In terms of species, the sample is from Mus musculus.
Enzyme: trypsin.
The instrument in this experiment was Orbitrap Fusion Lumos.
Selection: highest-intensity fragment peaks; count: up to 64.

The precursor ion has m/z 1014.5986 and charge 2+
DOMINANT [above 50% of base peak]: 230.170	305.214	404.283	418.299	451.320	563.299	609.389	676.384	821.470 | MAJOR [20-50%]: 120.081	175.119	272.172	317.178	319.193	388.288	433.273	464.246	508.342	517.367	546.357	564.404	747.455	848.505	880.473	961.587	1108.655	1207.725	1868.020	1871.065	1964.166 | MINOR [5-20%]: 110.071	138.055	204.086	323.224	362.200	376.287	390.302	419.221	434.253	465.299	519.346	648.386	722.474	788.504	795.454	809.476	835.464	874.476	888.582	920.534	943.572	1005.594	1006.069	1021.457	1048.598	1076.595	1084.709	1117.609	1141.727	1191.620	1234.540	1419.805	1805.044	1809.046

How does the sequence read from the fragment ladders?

The 2+ precursor ion, m/z 1014.5986, has neutral mass 2027.183 Da.

y series, C-terminal end first, starting from the mass of water plus a proton (19.018):
y1 451.320: +432.302 = K(+304.21)
y2 508.342: +57.022 = G
y3 609.389: +101.047 = T
y5 821.470: +212.081 = possibly D + P
y6 920.534: +99.064 = V
MH+ - last y ion: 1107.66 = a stretch that the mass alone does not identify

The b series is read from the N-terminus and starts from a proton (1.007):
b1 418.299: +417.292 = L/I with the terminal +304.21
b2 519.346: +101.047 = T
b4 747.455: +228.109 = possibly D + L/I, or E + V, or M + P
b5 848.505: +101.050 = T
b6 961.587: +113.082 = L/I
b7 1108.655: +147.068 = F
b8 1207.725: +99.070 = V
b10 1419.805: +212.080 = possibly D + P
Gap between the last b ion and the whole peptide (MH+, less water): 590.37 = a stretch that the mass alone does not identify

These steps get as far as (+304.21)-LT(228.109 Da)TLFV(212.080 Da)TGK(+304.21), leaving the gaps open. Any L could be I.

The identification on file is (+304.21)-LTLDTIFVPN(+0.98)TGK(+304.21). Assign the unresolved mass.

228.109 Da is LD, whose residues add up to 228.111.
212.080 Da is PN(+0.98), whose residues add up to 212.080.
Its calculated mass is 2027.180 Da, and the precursor gives 2027.183.

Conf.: firm
Annotated peaks:
| m/z | ion |
|---|---|
| 451.320 | y1 |
| 508.342 | y2 |
| 609.389 | y3 |
| 821.470 | y5 |
| 920.534 | y6 |
| 418.299 | b1 |
| 519.346 | b2 |
| 747.455 | b4 |
| 848.505 | b5 |
| 961.587 | b6 |
| 1108.655 | b7 |
| 1207.725 | b8 |
| 1419.805 | b10 |
| 943.572 | b6-H2O |
| 390.302 | a1 |
| 1005.594 | p-H2O 2+ |
| 120.081 | immonium F |
| 305.214 | whole tag |